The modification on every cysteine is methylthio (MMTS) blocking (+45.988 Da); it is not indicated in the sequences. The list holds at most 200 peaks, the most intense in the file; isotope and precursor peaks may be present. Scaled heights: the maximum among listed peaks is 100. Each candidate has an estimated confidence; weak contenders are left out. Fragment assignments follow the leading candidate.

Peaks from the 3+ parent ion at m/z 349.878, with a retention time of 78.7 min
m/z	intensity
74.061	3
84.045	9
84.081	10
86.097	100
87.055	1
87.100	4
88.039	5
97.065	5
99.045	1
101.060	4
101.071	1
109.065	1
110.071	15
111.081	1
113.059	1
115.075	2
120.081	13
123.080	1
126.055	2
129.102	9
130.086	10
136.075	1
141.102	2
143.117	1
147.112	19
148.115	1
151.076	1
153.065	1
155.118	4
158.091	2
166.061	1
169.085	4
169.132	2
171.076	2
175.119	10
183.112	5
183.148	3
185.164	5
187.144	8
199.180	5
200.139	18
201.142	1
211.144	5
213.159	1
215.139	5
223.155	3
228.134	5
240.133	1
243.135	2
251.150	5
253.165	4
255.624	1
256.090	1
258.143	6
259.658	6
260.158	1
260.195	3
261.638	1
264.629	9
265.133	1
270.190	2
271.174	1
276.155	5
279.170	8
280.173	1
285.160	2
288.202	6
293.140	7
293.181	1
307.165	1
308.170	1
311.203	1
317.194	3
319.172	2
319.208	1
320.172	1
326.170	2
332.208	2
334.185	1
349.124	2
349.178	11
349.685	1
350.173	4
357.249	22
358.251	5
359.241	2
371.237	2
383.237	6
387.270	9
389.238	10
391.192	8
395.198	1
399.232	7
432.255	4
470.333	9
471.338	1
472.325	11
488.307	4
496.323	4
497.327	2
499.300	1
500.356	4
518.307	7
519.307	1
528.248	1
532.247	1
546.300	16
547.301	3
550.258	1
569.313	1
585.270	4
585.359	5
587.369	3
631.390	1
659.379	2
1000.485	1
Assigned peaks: y1+ +K (147.112), y1++ (74.061), y2+ +E (276.155), y3+ +L (389.238), b2+ +LR (270.190), b3+ +E (399.232), b4+ +F (546.300), b5+ +I (659.379), y1-H2O+ (129.102), y1-NH3+ (130.086), y2-H2O+ (258.143), b2-NH3+ (253.165), a3+ (371.237), a4+ (518.307), a5+ (631.390), immonium E-H2O (84.045), immonium K-NH3 (84.081), immonium L/I (86.097), immonium F (120.081), immonium L/I M+1 (87.100), y1+ M+1 (148.115), a4+ M+1 (519.307), b4+ M+1 (547.301)
Ranked matches:
#1 LREFILEK	99%
Mods: none
Monoisotopic mass: 1046.6124 Da
Backbone bonds with an ion: 6 of 7
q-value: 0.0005
Protein: ATP-dependent helicase HRQ1 (HRQ1, Q05549)
Protein positions: 178-185
Taxon: Saccharomyces cerevisiae
Observed mass: 1046.612 Da
Order not fixed by the main ion series: L1-R2

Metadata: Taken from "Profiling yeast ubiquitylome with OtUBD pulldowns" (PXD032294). Sample organism: Saccharomyces cerevisiae. The sample: material: whole cell lysate, affinity pulldown eluate; medium: YPD; time: mid-exponential phase. Digestion: trypsin. Mass spectrometer used: Q Exactive.